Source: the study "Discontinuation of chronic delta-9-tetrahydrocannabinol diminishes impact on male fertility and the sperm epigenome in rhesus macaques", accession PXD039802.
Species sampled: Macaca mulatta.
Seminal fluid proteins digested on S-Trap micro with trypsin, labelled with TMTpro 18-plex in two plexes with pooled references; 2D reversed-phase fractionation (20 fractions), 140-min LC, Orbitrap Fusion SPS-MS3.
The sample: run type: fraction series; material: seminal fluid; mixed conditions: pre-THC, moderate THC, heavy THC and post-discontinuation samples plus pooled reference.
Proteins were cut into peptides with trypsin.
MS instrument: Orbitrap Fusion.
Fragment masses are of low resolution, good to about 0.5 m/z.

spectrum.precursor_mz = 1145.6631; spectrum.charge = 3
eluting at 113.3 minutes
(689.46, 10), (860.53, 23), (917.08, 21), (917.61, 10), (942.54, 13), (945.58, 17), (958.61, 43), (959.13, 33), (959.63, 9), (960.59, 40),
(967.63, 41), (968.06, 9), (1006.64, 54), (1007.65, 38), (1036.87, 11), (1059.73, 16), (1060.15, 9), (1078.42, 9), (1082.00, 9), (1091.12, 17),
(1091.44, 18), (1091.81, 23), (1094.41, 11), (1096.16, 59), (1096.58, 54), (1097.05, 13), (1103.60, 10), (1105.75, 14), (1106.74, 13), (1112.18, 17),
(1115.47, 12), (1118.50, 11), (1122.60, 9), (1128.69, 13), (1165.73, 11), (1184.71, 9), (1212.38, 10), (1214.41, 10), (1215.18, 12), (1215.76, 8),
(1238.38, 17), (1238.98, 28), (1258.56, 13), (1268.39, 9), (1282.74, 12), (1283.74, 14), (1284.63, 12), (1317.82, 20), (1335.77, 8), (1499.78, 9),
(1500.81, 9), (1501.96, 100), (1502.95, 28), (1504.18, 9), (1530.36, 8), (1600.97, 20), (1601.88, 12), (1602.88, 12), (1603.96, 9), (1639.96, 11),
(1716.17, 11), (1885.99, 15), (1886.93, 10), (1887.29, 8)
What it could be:
1. (+304.21)-ASSPLSLPPVTHLDLTPSPDVPLTIMK(+304.21) | 0.90
Mods: a TMTpro tag on the N-terminus and a TMTpro tag on K27
Chemical formula: C144[13C]14H262N32[15N]4O45S
Calculated monoisotopic mass: 3433.9392 Da
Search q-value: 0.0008
From protein: Legumain (LGMN, G7MZ11)
Position in protein: 290-316
Species: Macaca mulatta
Order not fixed by the main ion series: S2-L7, P8-V10, T11-D14, P17-S18, P19-D20, P22-K27
Annotation: 1006.64 is y6; 1105.75 is y7 +V; 1317.82 is y9 +PD; 1501.96 is y11 +PS; 1716.17 is y13 +LT; 1091.81 is y17++; 1238.38 is y20++ +PPV; 1530.36 is y26++; 960.59 is b7; 860.53 is b14++; 917.08 is b15++ +L; 967.63 is b16++ +T; 1059.73 is b18++ +PS; 1165.73 is b20++ +PD; 1215.18 is b21++ +V; 942.54 is b7-H2O; 958.61 is b16-H2O++; 1007.65 is y6 M+1; 1502.95 is y11 M+1